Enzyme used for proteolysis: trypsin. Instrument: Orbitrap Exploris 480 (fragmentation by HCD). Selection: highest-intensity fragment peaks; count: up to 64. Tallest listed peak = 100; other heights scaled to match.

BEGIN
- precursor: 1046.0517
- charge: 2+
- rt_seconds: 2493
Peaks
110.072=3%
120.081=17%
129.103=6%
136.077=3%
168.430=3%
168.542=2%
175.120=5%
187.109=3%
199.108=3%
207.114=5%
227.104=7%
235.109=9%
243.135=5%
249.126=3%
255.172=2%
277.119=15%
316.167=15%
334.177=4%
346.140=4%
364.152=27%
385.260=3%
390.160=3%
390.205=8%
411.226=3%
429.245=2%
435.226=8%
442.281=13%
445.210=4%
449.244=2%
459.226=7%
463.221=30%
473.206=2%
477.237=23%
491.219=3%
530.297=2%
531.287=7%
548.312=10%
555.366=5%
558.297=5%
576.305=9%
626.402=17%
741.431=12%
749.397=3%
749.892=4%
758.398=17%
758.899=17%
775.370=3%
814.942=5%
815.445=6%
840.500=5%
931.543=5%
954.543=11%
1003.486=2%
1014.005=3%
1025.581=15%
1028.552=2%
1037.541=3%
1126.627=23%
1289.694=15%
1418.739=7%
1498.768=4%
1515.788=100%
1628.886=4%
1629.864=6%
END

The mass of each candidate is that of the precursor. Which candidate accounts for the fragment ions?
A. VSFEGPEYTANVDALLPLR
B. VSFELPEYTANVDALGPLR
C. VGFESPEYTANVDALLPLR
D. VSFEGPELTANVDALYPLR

The answer is B, VSFELPEYTANVDALGPLR.

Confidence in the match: very strong, 99%
Ion assignments: {"1515.788": "y14", "463.221": "b4", "364.152": "internal-SFE", "1126.627": "y11", "477.237": "internal-SFEL", "626.402": "y6", "120.081": "immonium F", "758.899": "y14++ iso1", "758.398": "y14++", "1025.581": "y10", "1289.694": "y12", "316.167": "b3-H2O", "277.119": "internal-FE", "442.281": "y4", "741.431": "y7", "954.543": "y9", "548.312": "a5", "576.305": "b5", "235.109": "internal-SF", "390.205": "internal-FEL", "435.226": "a4", "227.104": "internal-PE", "1418.739": "y13", "815.445": "y15++ iso1", "840.500": "y8", "207.114": "internal-SF-CO", "555.366": "y5", "175.120": "y1", "558.297": "b5-H2O", "243.135": "internal-EL", "814.942": "y15++", "1628.886": "y15", "334.177": "b3", "1498.768": "y14-NH3", "445.210": "b4-H2O", "346.140": "internal-SFE-H2O", "749.892": "y14-NH3++", "749.397": "y14-H2O++", "187.109": "b2", "1037.541": "precursor-NH3++", "136.077": "immonium Y", "199.108": "internal-PE-CO", "385.260": "y3", "491.219": "internal-PEYT", "249.126": "internal-FE-CO"}